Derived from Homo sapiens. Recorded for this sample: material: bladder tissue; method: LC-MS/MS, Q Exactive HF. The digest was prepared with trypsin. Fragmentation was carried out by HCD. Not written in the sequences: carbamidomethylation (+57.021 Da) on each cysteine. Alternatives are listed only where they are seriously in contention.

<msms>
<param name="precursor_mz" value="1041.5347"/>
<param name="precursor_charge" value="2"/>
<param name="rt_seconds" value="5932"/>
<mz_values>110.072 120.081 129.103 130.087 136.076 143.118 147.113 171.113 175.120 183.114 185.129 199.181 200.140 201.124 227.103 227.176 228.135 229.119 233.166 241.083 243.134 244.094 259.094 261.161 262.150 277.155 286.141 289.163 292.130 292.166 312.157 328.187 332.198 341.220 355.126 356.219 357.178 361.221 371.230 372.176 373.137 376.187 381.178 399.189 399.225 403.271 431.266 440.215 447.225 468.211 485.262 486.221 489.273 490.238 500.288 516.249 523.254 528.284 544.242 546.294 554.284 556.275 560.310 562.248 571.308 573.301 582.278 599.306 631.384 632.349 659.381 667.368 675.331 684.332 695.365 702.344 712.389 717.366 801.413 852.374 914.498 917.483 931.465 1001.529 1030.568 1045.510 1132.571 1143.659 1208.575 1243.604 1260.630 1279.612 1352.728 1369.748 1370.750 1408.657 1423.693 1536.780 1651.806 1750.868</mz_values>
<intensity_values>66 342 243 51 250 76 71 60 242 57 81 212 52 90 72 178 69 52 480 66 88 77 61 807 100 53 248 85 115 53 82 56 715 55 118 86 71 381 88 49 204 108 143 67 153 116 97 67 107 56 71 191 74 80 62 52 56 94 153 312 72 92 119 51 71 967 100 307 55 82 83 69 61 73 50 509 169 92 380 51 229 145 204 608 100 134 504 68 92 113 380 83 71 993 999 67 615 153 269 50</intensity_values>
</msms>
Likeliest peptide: FLAVDIYQMSLVEPDVSR
Confidence: 0.99
Modified residues: none | Chemical formula: C94H148N22O29S | Calculated monoisotopic mass: 2081.0503 Da | Precursor error: +2.2 ppm | Explained intensity: 58% | Cleavages seen: 15 of 17 | Observed mass: 2081.055 Da | Order not shown by the fragments: F1-L2, P14-D15
Identified fragments:
m/z 120.08: Imm-F
m/z 136.08: Imm-Y
m/z 143.12: int AV-CO
m/z 171.11: int AV
m/z 175.12: y1+
m/z 183.11: int SL-H2O
m/z 185.13: int LA
m/z 201.12: int SL
m/z 227.10: int EP
m/z 229.12: int DI
m/z 233.17: a2+
m/z 261.16: b2+
m/z 262.15: y2+
m/z 277.16: int IY
m/z 286.14: int AVD
m/z 292.13: int YQ
m/z 312.16: int PDV
m/z 328.19: int VDI
m/z 332.20: b3+
m/z 361.22: y3+
m/z 399.19: int PDVS
m/z 399.23: int LAVD
m/z 403.27: a4+
m/z 431.27: b4+
m/z 528.28: b5-H2O+
m/z 546.29: b5+
m/z 556.28: y5-NH3+
m/z 573.30: y5+
m/z 631.38: a6+
m/z 659.38: b6+
m/z 684.33: y6-H2O+
m/z 702.34: y6+
m/z 801.41: y7+
m/z 914.50: y8+
m/z 1001.53: y9+
m/z 1132.57: y10+
m/z 1243.60: y11-NH3+
m/z 1260.63: y11+
m/z 1423.69: y12+
m/z 1536.78: y13+
m/z 1651.81: y14+
m/z 1750.87: y15+
Likely interfering peptide: IIEENIPELLSLNLSNNR (2+), giving b2+ 227.18, y2+ 289.16, b3+ 356.22, b4+ 485.26, y4+ 490.24, b5+ 599.31, b6+ 712.39, y6+ 717.37, y8+ 917.48, y9+ 1030.57, y10+ 1143.66, y12+ 1369.75